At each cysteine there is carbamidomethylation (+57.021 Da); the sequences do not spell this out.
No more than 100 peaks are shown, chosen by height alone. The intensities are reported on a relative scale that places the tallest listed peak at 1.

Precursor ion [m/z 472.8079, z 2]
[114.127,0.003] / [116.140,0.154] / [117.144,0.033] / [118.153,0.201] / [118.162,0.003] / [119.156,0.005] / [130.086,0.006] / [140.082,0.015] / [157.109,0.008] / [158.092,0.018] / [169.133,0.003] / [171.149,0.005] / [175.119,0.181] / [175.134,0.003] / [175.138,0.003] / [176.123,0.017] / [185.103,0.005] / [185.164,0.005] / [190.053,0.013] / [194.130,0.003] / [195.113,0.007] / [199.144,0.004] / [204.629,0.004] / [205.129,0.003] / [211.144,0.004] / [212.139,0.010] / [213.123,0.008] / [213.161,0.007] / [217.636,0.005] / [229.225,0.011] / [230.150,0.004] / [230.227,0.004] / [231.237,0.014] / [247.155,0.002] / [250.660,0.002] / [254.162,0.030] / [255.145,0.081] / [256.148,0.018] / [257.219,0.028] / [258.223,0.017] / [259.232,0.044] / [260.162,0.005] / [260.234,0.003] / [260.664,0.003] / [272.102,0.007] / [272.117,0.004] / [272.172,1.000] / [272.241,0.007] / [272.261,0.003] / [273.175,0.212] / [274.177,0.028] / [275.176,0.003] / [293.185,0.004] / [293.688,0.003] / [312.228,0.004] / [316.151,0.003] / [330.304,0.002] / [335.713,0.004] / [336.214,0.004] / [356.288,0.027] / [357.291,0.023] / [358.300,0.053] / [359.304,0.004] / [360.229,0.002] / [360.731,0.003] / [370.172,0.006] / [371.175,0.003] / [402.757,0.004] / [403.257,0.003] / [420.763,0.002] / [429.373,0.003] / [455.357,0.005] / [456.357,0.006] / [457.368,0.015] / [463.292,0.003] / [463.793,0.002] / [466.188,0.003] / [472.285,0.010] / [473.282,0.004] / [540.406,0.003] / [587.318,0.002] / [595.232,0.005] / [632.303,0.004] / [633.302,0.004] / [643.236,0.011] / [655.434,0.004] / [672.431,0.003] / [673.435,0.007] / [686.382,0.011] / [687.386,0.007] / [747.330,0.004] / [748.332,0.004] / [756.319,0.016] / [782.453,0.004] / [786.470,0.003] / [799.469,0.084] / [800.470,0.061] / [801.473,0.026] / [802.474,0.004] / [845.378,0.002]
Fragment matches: {"175.119": "y1 +R", "272.172": "y2 +P", "587.318": "y5 +VTD", "686.382": "y6 +V", "799.469": "y7 +L", "259.232": "b2 +[Dimethyl:2H(4)]-LL", "358.300": "b3 +V", "457.368": "b4 +V", "157.109": "y1-H2O", "158.092": "y1-NH3", "254.162": "y2-H2O", "255.145": "y2-NH3", "370.172": "y3-NH3", "540.406": "b5-H2O", "655.434": "b6-H2O", "118.153": "a1", "231.237": "a2", "330.304": "a3", "429.373": "a4", "171.149": "VV-CO internal", "185.164": "LV-CO internal", "199.144": "VV internal", "213.161": "LV internal", "312.228": "LVV internal", "316.151": "VTD internal", "119.156": "a1 13C", "176.123": "y1 13C", "256.148": "y2-NH3 13C", "260.234": "b2 13C", "273.175": "y2 13C", "274.177": "y2 13C2", "359.304": "b3 13C", "371.175": "y3-NH3 13C", "687.386": "y6 13C", "800.470": "y7 13C", "801.473": "y7 13C2", "802.474": "y7 13C3"}
Peptide call: [Dimethyl:2H(4)]-LLVVTDPR
Certainty: 90%
Mods: a deuterated dimethyl label on the N-terminus
Error: +0.9 ppm
Matched intensity: 80%
Protein match: Small ribosomal subunit protein uS2 (Rpsa, P14206)
Location: 121-128

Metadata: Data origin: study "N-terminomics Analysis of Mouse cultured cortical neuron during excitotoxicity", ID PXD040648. The sample material stems from Mus musculus. Recorded for this sample: strain: C57BL/6; material: primary cortical neurons (embryonic, 7 days in vitro); medium: neurobasal medium with B27; extract: N-terminal peptide enrichment (TAILS); fraction: fraction 1. The digestion used trypsin. Spectra from LTQ Orbitrap, fragmentation method HCD.